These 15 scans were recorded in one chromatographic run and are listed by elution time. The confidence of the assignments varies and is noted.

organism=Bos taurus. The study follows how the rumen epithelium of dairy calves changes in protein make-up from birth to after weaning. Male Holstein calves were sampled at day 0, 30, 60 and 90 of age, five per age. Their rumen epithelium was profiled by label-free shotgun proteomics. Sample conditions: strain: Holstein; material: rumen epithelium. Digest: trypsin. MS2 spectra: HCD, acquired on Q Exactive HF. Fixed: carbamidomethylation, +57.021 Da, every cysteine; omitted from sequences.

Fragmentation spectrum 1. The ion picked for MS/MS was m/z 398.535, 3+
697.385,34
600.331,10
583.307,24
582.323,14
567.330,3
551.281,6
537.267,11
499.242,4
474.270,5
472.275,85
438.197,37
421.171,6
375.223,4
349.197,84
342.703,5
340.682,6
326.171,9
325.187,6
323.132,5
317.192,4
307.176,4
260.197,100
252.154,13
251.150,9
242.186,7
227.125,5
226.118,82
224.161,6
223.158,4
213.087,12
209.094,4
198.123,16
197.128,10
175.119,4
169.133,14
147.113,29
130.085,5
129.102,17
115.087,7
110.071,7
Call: VPDDAEHLAAR
Assignment confidence: fairly high
Formula: C50H80N16O18 | Bonds covered: 4 of 10
Ion assignments:
ion	m/z
immonium H	110.071
a2	169.133
y1	175.119
b2	197.128
y3	317.192
y9 2+	499.242
y5	567.330

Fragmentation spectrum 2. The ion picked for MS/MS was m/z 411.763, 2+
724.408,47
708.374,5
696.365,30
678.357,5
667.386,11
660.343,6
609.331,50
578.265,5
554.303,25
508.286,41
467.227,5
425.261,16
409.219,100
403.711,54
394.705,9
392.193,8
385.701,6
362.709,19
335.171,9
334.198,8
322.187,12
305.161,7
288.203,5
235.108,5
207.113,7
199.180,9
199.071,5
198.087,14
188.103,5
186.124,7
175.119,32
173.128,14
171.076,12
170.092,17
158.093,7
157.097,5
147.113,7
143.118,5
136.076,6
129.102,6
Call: NVHILVK
Assignment confidence: low
Ion assignments:
ion	m/z
y1-H2O	129.102
y1	147.113
a2	186.124

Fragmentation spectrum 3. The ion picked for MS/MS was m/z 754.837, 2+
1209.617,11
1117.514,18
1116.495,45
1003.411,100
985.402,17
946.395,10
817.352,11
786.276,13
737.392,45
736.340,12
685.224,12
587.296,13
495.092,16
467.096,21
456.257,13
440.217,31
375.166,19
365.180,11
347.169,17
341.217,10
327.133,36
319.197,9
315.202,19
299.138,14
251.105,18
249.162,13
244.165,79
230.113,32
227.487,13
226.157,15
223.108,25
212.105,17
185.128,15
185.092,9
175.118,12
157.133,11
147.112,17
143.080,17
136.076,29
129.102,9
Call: AASYIGEDDMHTAK
Assignment confidence: high
Formula: C63H97N17O24S | Bonds covered: 10 of 13
Ion assignments:
ion	m/z
y1-H2O	129.102
immonium Y	136.076
b2	143.080
y1	147.112
b3-H2O	212.105
b3	230.113
y3	319.197
b4-H2O	375.166
y4	456.257
y5	587.296
y7	817.352
y8	946.395
y9-H2O	985.402
y9	1003.411
y10	1116.495

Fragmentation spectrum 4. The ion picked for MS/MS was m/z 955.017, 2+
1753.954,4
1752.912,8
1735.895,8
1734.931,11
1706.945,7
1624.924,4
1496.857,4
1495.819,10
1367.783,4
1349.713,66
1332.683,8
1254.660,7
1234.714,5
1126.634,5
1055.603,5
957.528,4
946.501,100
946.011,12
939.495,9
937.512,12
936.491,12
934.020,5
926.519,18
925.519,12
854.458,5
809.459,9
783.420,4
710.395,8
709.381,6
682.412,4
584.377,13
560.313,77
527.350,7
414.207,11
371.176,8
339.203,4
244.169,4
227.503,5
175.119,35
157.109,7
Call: RQEQIQAVPLADSQAVR
Assignment confidence: high
Formula: C80H137N27O27 | Bonds covered: 9 of 16
Ion assignments:
ion	m/z
y1-H2O	157.109
y1	175.119
b3	414.207
y5	560.313
b6	783.420
b7	854.458
b8-NH3	936.491
y9-NH3	939.495
precursor-H2O 2+	946.011
precursor-NH3 2+	946.501
y10	1055.603
y11	1126.634
b11	1234.714
y12	1254.660
b12-NH3	1332.683
b12	1349.713
y13	1367.783
y14	1495.819
b16	1734.931
y16-NH3	1735.895
y16	1752.912

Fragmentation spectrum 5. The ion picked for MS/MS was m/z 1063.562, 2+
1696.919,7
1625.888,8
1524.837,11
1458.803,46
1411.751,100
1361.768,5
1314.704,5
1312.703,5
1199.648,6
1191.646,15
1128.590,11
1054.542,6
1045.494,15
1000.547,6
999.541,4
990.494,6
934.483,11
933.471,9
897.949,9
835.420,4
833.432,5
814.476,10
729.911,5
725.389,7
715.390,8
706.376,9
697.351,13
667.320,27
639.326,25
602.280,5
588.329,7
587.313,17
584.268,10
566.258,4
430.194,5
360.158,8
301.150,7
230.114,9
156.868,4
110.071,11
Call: TQAEATLPSVQADVKPSEVR
Assignment confidence: high
Formula: C90H152N26O33 | Bonds covered: 11 of 19
Ion assignments:
ion	m/z
b2	230.114
b3	301.150
b4	430.194
b6-H2O	584.268
y5	587.313
b6	602.280
b7-H2O	697.351
y13 2+	706.376
y7	814.476
y9	1000.547
precursor-H2O 2+	1054.542
y10	1128.590
y12	1314.704
y13	1411.751
y14	1524.837
y15	1625.888
y16	1696.919

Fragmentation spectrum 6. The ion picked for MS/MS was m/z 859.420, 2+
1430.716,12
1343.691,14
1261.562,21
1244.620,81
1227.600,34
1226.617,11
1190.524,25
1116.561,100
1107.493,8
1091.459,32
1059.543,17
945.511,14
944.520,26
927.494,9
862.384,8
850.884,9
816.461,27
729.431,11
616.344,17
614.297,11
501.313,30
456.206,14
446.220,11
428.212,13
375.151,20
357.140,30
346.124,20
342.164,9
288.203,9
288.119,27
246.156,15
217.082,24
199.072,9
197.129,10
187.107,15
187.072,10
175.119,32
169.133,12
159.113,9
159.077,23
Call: TGESVQGDQSLDNVIR
Assignment confidence: high
Formula: C69H116N22O29 | Bonds covered: 13 of 15
Ion assignments:
ion	m/z
b2	159.077
int(SV-CO)	159.113
y1	175.119
int(GE)	187.072
int(SV)	187.107
b3	288.119
y2	288.203
b4-H2O	357.140
b4	375.151
b5-H2O	456.206
y4	501.313
y11-NH3 2+	614.297
y5	616.344
y6	729.431
y7	816.461
y8-NH3	927.494
y8	944.520
y9	1059.543
y10	1116.561
y11-H2O	1226.617
y11-NH3	1227.600
y11	1244.620
y12	1343.691
y13	1430.716
Probable second peptide in the scan: SEELAVNDDLADSDAR (2+), giving b2 217.082, y2 246.156, b3 346.124, y8 862.384, y10 1091.459, y11 1190.524, y12 1261.562

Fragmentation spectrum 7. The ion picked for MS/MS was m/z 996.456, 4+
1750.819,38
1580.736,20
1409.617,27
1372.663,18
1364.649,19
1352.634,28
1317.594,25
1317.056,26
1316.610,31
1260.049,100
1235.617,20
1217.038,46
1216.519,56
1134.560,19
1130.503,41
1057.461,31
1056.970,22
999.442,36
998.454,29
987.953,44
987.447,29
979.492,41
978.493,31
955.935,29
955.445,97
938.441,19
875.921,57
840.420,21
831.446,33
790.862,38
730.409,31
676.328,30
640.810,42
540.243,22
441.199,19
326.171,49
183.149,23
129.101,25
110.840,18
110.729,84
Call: ASEKPAGAQDPIDALSGDFDSCPSTTETSTDTPKDKDK
Assignment confidence: fairly high
Formula: C164H260N44O69S | Bonds covered: 17 of 37
Ion assignments:
ion	m/z
y1-H2O	129.101
int(DPI)	326.171
int(DPID)	441.199
int(PAGAQD)	540.243
b13 2+	640.810
b14 2+	676.328
y6	730.409
y7	831.446
b9	840.420
y16 2+	875.921
b10	955.445
y17 2+	955.935
y18 2+	999.442
y19 2+	1056.970
y20 2+	1130.503
y10	1134.560
y22 2+	1216.519
y11	1235.617
y23 2+	1260.049
y12	1364.649
y26 2+	1409.617
y16	1750.819

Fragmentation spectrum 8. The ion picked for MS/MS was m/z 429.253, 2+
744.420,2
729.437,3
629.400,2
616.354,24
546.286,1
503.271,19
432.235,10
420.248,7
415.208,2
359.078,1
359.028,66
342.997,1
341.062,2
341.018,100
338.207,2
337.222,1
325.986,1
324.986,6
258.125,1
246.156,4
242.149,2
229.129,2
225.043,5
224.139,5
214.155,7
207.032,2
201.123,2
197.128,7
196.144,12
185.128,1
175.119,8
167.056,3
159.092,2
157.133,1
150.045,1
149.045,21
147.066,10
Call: QLLAWAR
Assignment confidence: high
Formula: C40H64N12O9 | Bonds covered: 6 of 6
Ion assignments:
ion	m/z
immonium W	159.092
y1	175.119
a2	214.155
b2-H2O	224.139
y2-NH3	229.129
b2	242.149
y2	246.156
b3-H2O	337.222
b3-NH3	338.207
y3-NH3	415.208
precursor-H2O 2+	420.248
y3	432.235
y4	503.271
y5	616.354
y6	729.437

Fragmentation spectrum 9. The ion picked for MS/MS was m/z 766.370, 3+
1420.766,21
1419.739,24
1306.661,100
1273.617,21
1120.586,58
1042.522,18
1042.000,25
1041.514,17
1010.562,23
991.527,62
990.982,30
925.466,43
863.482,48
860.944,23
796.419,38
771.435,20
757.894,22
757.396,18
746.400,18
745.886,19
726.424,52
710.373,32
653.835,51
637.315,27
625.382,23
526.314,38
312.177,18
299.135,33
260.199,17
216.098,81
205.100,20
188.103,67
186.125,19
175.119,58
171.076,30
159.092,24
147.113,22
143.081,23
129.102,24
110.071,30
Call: NTTMEETAIWEQHTVTLHR
Assignment confidence: high
Formula: C98H153N29O33S | Bonds covered: 16 of 18
Ion assignments:
ion	m/z
immonium H	110.071
immonium W	159.092
y1	175.119
a2	188.103
b2	216.098
b3-H2O	299.135
y2	312.177
y4	526.314
y5	625.382
y10 2+	653.835
y11 2+	710.373
y6	726.424
y12 2+	745.886
y13 2+	796.419
y14 2+	860.944
y7	863.482
y15 2+	925.466
y16 2+	990.982
y8	991.527
y17 2+	1041.514
y9	1120.586
y10	1306.661
y11	1419.739

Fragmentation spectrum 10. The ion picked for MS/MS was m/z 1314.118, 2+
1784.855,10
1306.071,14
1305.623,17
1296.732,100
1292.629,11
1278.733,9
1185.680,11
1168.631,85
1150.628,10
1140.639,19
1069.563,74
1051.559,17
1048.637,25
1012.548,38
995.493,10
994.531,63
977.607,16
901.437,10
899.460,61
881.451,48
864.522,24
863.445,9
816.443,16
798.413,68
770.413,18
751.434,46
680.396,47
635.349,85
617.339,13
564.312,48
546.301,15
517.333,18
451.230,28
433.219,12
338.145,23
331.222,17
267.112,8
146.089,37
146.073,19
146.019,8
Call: WGGNPWQPPTTPSPEPEPEPDRR
Assignment confidence: low
Ion assignments:
ion	m/z
y2	331.222
y16 2+	901.437
y8	995.493
precursor-NH3 2+	1305.623
y16-NH3	1784.855

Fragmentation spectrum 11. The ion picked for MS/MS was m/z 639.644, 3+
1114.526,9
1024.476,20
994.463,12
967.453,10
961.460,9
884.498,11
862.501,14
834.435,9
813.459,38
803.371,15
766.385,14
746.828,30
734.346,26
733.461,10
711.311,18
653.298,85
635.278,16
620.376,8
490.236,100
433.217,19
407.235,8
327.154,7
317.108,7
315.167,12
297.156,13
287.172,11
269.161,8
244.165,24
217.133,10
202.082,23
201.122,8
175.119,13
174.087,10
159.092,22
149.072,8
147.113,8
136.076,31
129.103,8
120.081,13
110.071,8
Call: WMQACENLAPFHTALK
Assignment confidence: low
Ion assignments:
ion	m/z
immonium H	110.071
immonium F	120.081
y1-H2O	129.103
y1	147.113
immonium W	159.092
y7 2+	407.235
y7	813.459
y8	884.498

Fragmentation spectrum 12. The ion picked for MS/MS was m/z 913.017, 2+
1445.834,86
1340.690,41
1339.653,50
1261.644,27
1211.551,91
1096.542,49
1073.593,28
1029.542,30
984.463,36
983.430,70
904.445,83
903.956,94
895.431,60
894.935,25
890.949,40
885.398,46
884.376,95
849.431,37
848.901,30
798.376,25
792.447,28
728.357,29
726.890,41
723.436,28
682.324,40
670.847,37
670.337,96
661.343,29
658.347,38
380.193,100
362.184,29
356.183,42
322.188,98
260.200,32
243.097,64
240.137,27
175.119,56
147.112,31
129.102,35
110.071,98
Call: ELHPLDLHAAQNIILK
Assignment confidence: fairly high
Formula: C83H137N23O23 | Bonds covered: 5 of 15
Ion assignments:
ion	m/z
immonium H	110.071
y1-H2O	129.102
y1	147.112
y2	260.200
int(LHA)	322.188
b3-H2O	362.184
b3	380.193
b12-H2O 2+	661.343
b12 2+	670.337
y13 2+	723.436
b13 2+	726.890
b12	1339.653
y13	1445.834

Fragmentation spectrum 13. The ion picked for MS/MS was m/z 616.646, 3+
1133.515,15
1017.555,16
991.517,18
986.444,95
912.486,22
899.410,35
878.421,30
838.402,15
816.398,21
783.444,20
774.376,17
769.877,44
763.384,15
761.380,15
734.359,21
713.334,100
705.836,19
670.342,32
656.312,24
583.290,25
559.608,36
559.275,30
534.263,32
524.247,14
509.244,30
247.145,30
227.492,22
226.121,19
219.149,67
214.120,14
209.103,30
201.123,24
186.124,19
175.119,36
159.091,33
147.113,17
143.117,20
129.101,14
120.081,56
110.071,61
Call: DLKDFMSVELTDGHIK
Assignment confidence: fairly high
Formula: C81H130N20O27S | Bonds covered: 4 of 15
Ion assignments:
ion	m/z
immonium H	110.071
immonium F	120.081
y1-H2O	129.101
y1	147.113
a2	201.123
b9-H2O 2+	524.247
y6	670.342
y7	783.444
y8	912.486

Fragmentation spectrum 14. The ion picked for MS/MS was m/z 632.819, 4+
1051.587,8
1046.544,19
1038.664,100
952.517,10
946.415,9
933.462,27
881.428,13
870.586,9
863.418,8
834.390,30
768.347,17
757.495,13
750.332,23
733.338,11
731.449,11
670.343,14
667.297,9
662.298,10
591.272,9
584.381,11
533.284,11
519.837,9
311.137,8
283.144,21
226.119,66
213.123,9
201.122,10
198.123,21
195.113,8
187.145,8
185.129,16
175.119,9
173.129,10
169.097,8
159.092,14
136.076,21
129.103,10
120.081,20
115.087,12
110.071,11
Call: IHQCGATLISNTWLVTAAHCFK
Assignment confidence: fairly high
Formula: C112H174N32O31S2 | Bonds covered: 9 of 21
Ion assignments:
ion	m/z
immonium H	110.071
immonium F	120.081
y1-H2O	129.103
immonium W	159.092
y4	591.272
y5	662.298
b6	667.297
y6	733.338
b7-H2O	750.332
b7	768.347
y7	834.390
b8-H2O	863.418
b8	881.428
y8	933.462
y9	1046.544

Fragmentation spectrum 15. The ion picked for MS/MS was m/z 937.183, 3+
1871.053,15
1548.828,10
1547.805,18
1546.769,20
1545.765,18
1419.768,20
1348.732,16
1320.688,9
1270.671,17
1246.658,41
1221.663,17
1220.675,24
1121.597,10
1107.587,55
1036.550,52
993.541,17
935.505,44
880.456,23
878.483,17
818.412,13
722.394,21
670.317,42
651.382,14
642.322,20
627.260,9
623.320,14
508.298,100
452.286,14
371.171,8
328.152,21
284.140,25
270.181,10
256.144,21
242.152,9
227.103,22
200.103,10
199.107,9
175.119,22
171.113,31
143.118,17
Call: GLVPWSEGLPLLQAQLATGGVVDPVHR
Assignment confidence: high
Formula: C128H205N35O36 | Bonds covered: 14 of 26
Ion assignments:
ion	m/z
a2	143.118
b2	171.113
y1	175.119
int(QA)	200.103
int(LQ)	242.152
int(PW-CO)	256.144
b3	270.181
int(PW)	284.140
int(PWS)	371.171
int(PLLQ)	452.286
y4	508.298
y5	623.320
int(PLLQAQ)	651.382
int(PWSEGL)	670.317
y6	722.394
y8	878.483
y9	935.505
b10	1036.550
y11	1107.587
y12	1220.675
y13	1348.732
y14	1419.768
y18	1871.053